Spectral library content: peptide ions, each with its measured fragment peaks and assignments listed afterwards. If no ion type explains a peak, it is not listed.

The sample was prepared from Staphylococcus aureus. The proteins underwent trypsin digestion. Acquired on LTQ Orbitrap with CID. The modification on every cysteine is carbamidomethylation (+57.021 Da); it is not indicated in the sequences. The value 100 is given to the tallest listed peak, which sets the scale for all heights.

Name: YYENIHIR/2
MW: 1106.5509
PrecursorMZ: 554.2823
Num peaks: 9
299.139 57 a2
391.221 21 y6++
425.263 59 y3
472.752 21 y7++
545.274 46 parent-H2O++
545.772 50 parent-NH3++
652.387 32 y5
781.433 100 y6
820.364 20 b6
Conf.: secure, 99%